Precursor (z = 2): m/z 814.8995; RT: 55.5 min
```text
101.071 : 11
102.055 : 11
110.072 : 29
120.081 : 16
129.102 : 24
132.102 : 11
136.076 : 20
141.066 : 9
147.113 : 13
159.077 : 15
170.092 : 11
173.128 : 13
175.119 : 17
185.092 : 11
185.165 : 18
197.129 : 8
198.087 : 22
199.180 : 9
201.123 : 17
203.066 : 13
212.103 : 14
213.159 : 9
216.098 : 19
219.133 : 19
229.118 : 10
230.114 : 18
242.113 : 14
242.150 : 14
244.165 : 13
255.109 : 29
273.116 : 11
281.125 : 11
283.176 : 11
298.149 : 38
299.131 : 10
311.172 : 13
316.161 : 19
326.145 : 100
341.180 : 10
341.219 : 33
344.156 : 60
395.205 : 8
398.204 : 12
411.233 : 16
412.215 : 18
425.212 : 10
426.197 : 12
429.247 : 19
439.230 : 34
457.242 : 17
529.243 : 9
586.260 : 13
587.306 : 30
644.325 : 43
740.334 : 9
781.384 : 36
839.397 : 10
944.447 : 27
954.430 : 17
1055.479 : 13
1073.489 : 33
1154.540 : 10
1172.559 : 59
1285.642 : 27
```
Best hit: GGTGAIVEYHGPGVDSI
Confidence in the match: 0.99
Competing matches: none found
Mods: none; Chemical formula: C71H109N19O25; Calculated monoisotopic mass: 1627.7842 Da; Bonds covered: 11 of 16; From protein: Aconitate hydratase, mitochondrial (ACO2, Q99798); Residues: 259-275
Fragment annotation: 326.145 = b5-H2O, 344.156 = b5, 1172.559 = y11, 644.325 = y7, 781.384 = y8, 439.230 = b6-H2O, 341.219 = internal GAIV, 1073.489 = y10, 587.306 = y6, 255.109 = b4-H2O, 110.072 = imm. H, 944.447 = y9, 1285.642 = y12, 198.087 = b3-H2O, 136.076 = imm. Y, 219.133 = y2, 429.247 = a6, 216.098 = b3, 316.161 = a5, 230.114 = internal TGA, 185.165 = internal IV-CO, 457.242 = b6, 201.123 = y2-H2O, 159.077 = internal GT, 212.103 = internal GPG, 242.150 = internal GAI, 203.066 = internal DS, 311.172 = internal GPGV, 1055.479 = y10-H2O, 132.102 = y1, 273.116 = b4, 102.055 = imm. E, 229.118 = internal VE, 1154.540 = y11-H2O, 529.243 = internal VEYH, 141.066 = internal GT-H2O, 213.159 = internal IV

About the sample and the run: Derived from Homo sapiens. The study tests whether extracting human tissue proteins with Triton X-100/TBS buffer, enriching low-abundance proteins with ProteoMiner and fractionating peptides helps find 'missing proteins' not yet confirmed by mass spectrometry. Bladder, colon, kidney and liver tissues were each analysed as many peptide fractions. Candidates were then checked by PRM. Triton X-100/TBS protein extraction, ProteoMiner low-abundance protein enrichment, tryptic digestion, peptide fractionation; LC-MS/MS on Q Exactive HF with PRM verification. Conditions of this sample: material: liver tissue; method: LC-MS/MS, Q Exactive HF. Ion dissociation was performed by HCD.